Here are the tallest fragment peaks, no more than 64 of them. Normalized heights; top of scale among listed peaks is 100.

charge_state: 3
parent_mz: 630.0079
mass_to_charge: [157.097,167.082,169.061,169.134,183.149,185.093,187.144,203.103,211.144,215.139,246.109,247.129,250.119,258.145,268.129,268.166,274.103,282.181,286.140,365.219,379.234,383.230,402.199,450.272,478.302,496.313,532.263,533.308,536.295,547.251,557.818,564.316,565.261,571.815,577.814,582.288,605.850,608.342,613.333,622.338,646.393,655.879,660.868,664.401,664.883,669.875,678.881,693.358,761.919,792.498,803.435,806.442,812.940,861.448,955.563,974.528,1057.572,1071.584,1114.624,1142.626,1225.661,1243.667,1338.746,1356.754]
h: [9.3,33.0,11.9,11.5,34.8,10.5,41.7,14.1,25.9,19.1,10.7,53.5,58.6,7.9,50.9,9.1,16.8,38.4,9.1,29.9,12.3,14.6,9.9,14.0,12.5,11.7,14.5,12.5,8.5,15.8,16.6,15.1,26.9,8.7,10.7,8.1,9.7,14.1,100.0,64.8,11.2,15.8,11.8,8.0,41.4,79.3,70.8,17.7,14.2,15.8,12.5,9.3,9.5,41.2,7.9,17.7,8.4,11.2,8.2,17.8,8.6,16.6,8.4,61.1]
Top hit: [+42.0106]-SGSKYKPAPLATLPSTLD, 99%
Molecular formula: C85H138N20O28
Calculated monoisotopic mass: 1886.9989 Da
Mass error: +1.5 ppm
Explained intensity: 73%
Backbone bonds with an ion: 10 of 17
Protein match: NADH dehydrogenase [ubiquinone] 1 beta subcomplex subunit 4 (Ndufb4, Q9CQC7)
Neutral mass: 1887.002 Da
Order not shown by the fragments: S1-S3, P7-A8, P9-L10, P14-T16, L17-D18
Assignments:
ion	m/z
b12-H2O^2	613.33
b13-H2O^2	669.88
b13^2	678.88
b12^2	622.34
b13	1356.75
y2	247.13
int PST-H2O	268.13
int TL-CO	187.14
b8	861.45
int APL	282.18
int PL-CO	183.15
int PS-H2O	167.08
b5	565.26
int PL	211.14
int TL	215.14
b11	1142.63
b6	693.36
b3	274.10
b12	1243.67
b5-H2O	547.25
int PLAT	383.23
y5	532.26
b15-H2O^2	761.92
int PAPLA	450.27
int PAPL	379.23
b2-H2O	169.06
int PLATL	496.31
b10	1071.58
a3	246.11
int PS	185.09
b4	402.20
b16-NH3^2	812.94
int PS-CO	157.10
int PST	286.14
b11^2	571.82
b12-H2O	1225.66
b10^2	536.30
b13-H2O	1338.75
a11	1114.62

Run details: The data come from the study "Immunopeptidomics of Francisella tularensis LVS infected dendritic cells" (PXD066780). Protease treatment was omitted before the peptides were measured. Note that the instrument was Q Exactive.